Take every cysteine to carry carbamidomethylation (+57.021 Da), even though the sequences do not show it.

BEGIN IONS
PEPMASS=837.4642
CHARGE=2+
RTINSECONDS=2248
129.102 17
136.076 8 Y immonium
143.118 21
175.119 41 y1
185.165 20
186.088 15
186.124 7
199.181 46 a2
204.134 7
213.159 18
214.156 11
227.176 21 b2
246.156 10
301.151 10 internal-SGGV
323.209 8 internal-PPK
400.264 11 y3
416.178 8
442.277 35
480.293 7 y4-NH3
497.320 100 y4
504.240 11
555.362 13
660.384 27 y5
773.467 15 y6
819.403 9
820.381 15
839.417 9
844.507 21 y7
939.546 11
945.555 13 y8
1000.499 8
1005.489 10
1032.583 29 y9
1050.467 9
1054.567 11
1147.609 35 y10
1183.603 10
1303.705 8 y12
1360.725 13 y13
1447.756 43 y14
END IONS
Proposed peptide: ILSGGVDSTALYPPKR (very strong)
PTMs: none
Chemical formula: C75H124N20O23
Mass error: -0.6 ppm
Matched intensity: 62%
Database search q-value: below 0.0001
From protein: Transcription termination factor Rho (rho, A0ABY6IBZ3)
Species: Streptomyces peucetius
Measured neutral mass: 1672.914 Da
Residues whose order the peaks leave open: G5-V6, P14-K15

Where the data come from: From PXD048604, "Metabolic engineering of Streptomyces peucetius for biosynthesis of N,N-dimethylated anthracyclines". The sample was taken from Streptomyces peucetius subsp. caesius. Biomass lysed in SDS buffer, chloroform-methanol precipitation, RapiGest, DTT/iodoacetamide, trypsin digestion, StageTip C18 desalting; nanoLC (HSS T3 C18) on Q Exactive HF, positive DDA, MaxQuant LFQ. The sample was digested using trypsin. Spectra were recorded on Q Exactive HF using HCD fragmentation.